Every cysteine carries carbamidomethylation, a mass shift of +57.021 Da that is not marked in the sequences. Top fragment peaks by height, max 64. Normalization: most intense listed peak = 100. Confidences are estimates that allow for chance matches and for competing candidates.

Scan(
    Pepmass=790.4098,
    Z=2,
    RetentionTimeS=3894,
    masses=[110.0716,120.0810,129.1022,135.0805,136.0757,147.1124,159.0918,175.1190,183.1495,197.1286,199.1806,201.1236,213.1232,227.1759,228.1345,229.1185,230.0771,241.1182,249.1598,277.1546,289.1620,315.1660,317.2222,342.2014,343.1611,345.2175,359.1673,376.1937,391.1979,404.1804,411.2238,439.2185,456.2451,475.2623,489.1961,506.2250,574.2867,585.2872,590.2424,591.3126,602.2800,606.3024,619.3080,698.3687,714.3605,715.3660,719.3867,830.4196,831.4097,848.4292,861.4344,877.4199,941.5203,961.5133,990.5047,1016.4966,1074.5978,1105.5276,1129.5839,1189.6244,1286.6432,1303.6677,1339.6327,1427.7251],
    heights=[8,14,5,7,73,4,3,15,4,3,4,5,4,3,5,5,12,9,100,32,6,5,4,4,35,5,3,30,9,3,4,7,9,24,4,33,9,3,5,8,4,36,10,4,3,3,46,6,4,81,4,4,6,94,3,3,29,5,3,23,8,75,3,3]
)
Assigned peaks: 175.12 y1, 289.16 y2, 376.19 y3, 475.26 y4, 606.30 y5, 719.39 y6, 848.43 y7, 961.51 y8, 1074.60 y9, 1189.62 y10, 1303.67 y11, 277.15 b2, 391.20 b3, 506.23 b4, 619.31 b5, 861.43 b7, 359.17 y3-NH3, 830.42 y7-H2O, 831.41 y7-NH3, 1286.64 y11-NH3, 489.20 b4-NH3, 602.28 b5-NH3, 715.37 b6-NH3, 249.16 a2, 591.31 a5, 199.18 int. LL-CO, 201.12 int. DL-CO, 227.18 int. LL, 228.13 int. IN, 229.12 int. DL, 230.08 int. ND, 342.20 int. DLL, 343.16 int. IND, 456.25 int. INDL, 136.08 Imm-Y
Leading candidate: YINDLLELMVSNR
Probability: 0.99
Next best: none found
Elemental formula: C69H114N18O22S
Theoretical neutral mass: 1578.8076 Da
Mass error: -1.6 ppm
Explained intensity: 86%
Bonds covered: 11 of 12
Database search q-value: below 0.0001
Protein: PilT/PilU family type 4a pilus ATPase (pilU, Q0K743)
Protein positions: 10-22
Taxon: Cupriavidus necator
Precursor neutral mass: 1578.805 Da

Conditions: In terms of species, the sample is from Cupriavidus necator H16. Digestion: trypsin. MS/MS on Q Exactive HF, fragmentation by HCD.